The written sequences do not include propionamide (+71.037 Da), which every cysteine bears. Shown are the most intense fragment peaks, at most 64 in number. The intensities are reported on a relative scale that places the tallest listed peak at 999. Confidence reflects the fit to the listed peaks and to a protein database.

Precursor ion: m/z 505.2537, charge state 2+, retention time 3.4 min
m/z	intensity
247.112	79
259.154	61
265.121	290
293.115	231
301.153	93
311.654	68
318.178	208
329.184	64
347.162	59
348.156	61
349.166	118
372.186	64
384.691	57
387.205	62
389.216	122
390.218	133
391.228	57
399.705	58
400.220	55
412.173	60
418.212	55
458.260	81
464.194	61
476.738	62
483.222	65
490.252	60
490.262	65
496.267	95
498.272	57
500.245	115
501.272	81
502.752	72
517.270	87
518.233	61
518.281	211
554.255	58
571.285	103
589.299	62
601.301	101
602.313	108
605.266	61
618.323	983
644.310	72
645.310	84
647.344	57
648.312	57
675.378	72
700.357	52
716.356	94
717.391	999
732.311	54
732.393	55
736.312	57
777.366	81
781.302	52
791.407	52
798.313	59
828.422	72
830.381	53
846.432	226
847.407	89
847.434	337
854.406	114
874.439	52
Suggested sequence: YEVTQANGK
Confidence: 99%
Modifications: none; Monoisotopic mass: 1008.4876 Da; Error: +5.2 ppm; Intensity explained: 49%; Bonds covered: 6 of 8; Protein's organism: Homo sapiens; Measured neutral mass: 1008.493 Da; Residues the ladder does not order: N7-K9
Interpreted peaks:
247.112	79	unknown
259.154	61	unknown
265.121	290	a2
293.115	231	b2
301.153	93	y3-NH3
311.654	68	unknown
318.178	208	y3
329.184	64	internal VTQ
347.162	59	unknown
348.156	61	unknown
349.166	118	unknown
372.186	64	y4-NH3
384.691	57	unknown
387.205	62	unknown
389.216	122	y4
390.218	133	unknown
391.228	57	unknown
399.705	58	unknown
400.220	55	internal VTQA
412.173	60	unknown
418.212	55	unknown
458.260	81	unknown
464.194	61	unknown
476.738	62	unknown
483.222	65	unknown
490.252	60	unknown
490.262	65	unknown
496.267	95	unknown
498.272	57	unknown
500.245	115	y5-NH3
501.272	81	unknown
502.752	72	unknown
517.270	87	y5
518.233	61	unknown
518.281	211	unknown
554.255	58	unknown
571.285	103	unknown
589.299	62	unknown
601.301	101	y6-NH3
602.313	108	unknown
605.266	61	unknown
618.323	983	y6
644.310	72	unknown
645.310	84	unknown
647.344	57	unknown
648.312	57	unknown
675.378	72	unknown
700.357	52	unknown
716.356	94	unknown
717.391	999	y7
732.311	54	unknown
732.393	55	unknown
736.312	57	unknown
777.366	81	unknown
781.302	52	unknown
791.407	52	unknown
798.313	59	unknown
828.422	72	y8-H2O
830.381	53	unknown
846.432	226	y8
847.407	89	unknown
847.434	337	unknown
854.406	114	unknown
874.439	52	unknown

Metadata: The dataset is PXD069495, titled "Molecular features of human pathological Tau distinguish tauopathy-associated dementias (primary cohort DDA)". Sample organism: Homo sapiens. The sample: material: cerebral cortex; clinical group: Alzheimer disease; extract: sarkosyl-insoluble fraction. Protease for the digest: trypsin. The mass spectrometer was timsTOF Pro.